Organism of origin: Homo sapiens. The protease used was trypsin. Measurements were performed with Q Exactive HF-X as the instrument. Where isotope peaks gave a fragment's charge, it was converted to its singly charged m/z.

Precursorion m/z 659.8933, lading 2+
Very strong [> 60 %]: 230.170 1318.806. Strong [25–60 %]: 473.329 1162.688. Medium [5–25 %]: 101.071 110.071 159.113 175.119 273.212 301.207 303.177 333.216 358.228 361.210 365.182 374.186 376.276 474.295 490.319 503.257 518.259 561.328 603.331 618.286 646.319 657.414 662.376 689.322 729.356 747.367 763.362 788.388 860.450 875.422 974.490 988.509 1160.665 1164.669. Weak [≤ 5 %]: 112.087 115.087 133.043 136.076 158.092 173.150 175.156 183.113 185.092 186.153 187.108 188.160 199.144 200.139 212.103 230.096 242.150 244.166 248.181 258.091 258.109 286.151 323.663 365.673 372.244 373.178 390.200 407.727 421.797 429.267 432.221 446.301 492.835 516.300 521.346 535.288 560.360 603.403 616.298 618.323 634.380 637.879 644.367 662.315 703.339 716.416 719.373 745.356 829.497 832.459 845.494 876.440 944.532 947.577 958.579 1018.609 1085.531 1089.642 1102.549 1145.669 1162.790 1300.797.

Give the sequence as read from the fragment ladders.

Given a precursor m/z of 659.8933 and a charge of 2+, the neutral mass equals 1317.772 Da.

In the y series, reading runs from the C-terminus and begins at water plus a proton (19.018):
y1 376.276: +357.258 = K(+229.16)
y2 473.329: +97.053 = P
y3 560.360: +87.031 = S
y4 657.414: +97.054 = P
y6 845.494: +188.080 = perhaps G + M, or S + T (order unknown)
y7 958.579: +113.085 = L/I
Interval from the last y ion to the full peptide (MH+): 360.20 = M with the terminal +229.16

b series, read from the N-terminus, starting from a proton (1.007):
b1 361.210: +360.203 = M with the terminal +229.16
b2 474.295: +113.085 = L/I
b3 561.328: +87.033 = S
b4 662.376: +101.048 = T

The spectrum matches [+229.1629]-MISTPSPK[+229.1629], whose calculated mass is 1317.773 Da. The masses do not tell L from I, so that choice is not read from the ladders.

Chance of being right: 99%
Ion assignments:
m/z 230.170: cleaved tag
m/z 473.329: y(2)
m/z 657.414: y(4)
m/z 376.276: y(1)
m/z 361.210: b(1)
m/z 333.216: a(1)
m/z 561.328: b(3)
m/z 474.295: b(2)
m/z 662.376: b(4)
m/z 560.360: y(3)
m/z 845.494: y(6)
m/z 634.380: a(4)
m/z 446.301: a(2)
m/z 958.579: y(7)
m/z 644.367: b(4)-18